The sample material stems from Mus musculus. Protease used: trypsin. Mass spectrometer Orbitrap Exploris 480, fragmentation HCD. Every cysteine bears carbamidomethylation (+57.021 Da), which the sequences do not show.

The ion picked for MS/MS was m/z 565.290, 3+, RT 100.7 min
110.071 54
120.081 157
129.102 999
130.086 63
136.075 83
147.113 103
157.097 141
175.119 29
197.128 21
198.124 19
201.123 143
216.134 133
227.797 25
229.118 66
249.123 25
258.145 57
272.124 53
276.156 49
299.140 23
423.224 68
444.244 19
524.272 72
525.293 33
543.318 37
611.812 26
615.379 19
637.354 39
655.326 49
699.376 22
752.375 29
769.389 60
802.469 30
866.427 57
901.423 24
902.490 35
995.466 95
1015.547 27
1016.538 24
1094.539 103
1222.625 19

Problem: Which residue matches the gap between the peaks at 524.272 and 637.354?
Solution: Observed 113.082, residue mass 113.084, matched to leucine or isoleucine (L/I).

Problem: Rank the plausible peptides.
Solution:
  GVDLSKVENDLTFEK (prob. 0.99)

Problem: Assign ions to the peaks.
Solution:
147.113 y1
276.156 y2
423.224 y3
524.272 y4
637.354 y5
752.375 y6
866.427 y7
995.466 y8
1094.539 y9
1222.625 y10
611.812 y10++
655.326 y11++
769.389 y13++
157.097 b2
272.124 b3
130.086 y1-NH3
258.145 y2-H2O
129.102 a2
198.124 SK-H2O internal
201.123 LS internal
216.134 SK internal
229.118 DL internal
249.123 TF internal
444.244 DLSK internal
120.081 immonium F

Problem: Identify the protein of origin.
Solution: R86 (Serpinb9b, Q9DAV6), residues 236 to 250.

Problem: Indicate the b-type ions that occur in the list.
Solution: b2 and b3.